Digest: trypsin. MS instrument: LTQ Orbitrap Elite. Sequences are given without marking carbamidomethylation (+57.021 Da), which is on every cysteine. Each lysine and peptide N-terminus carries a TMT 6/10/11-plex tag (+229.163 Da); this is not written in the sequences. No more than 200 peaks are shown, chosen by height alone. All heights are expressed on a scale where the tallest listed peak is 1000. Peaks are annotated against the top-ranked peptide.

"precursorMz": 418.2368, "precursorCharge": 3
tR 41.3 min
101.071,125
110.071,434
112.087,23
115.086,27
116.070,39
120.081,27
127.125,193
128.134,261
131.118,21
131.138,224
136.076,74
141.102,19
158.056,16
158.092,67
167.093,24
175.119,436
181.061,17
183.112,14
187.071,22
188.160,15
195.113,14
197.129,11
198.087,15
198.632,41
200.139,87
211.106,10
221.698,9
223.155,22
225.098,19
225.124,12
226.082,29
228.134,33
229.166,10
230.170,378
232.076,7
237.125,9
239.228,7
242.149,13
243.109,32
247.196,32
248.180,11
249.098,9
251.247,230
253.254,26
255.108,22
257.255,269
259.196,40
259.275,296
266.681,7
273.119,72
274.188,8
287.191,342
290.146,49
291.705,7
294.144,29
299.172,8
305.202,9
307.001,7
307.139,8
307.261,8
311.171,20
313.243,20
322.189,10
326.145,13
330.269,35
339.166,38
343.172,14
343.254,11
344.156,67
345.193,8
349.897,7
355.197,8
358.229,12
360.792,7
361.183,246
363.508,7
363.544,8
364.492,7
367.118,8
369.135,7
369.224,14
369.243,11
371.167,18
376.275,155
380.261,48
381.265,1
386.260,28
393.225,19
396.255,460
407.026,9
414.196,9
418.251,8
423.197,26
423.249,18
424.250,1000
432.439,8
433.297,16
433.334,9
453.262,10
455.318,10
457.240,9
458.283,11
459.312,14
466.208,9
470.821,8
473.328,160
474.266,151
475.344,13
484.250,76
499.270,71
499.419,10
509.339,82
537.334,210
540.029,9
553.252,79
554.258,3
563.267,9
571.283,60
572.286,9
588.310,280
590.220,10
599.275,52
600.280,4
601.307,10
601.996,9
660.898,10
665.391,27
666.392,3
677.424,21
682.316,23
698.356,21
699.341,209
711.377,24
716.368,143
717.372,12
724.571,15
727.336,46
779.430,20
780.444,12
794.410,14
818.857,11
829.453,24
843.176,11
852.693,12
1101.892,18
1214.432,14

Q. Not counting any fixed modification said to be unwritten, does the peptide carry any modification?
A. No modifications to list.

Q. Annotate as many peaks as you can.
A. y1 175.12; y2 290.15; y3 361.18; y4 474.27; y5 588.31; y6 716.37; y7 829.45; b1 287.19; b2 424.25; b3 537.33; b4 665.39; b5 779.43; y1-NH3 158.09; y2-NH3 273.12; y3-H2O 343.17; y3-NH3 344.16; y4-NH3 457.24; y5-NH3 571.28; y6-H2O 698.36; y6-NH3 699.34; a1 259.20; a2 396.26; a3 509.34; internal AD 187.07; internal NI-CO 200.14; internal NI 228.13; internal LQ 242.15; internal QN 243.11; internal NIA 299.17; internal NIAD 414.20; imm(Q) 101.07; imm(H) 110.07; imm(R-NH3) 112.09; tag ion 230.17; reporter 127.13; reporter 128.13; reporter 131.14; y5-NH3 13C 572.29; b4 13C 666.39; y6 13C 717.37

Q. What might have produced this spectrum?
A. GHLQNIADR
Chance of being right: 99%
Not ruled out: none

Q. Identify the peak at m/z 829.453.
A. The annotation at m/z 829.453 is y7, which stands for the last 7 residues (LQNIADR), charge 1+.

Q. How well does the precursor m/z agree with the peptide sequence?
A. Theoretical m/z 418.2368; mass error -0.1 ppm.

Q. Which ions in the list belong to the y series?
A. y1, y2, y3, y4, y5, y6 and y7.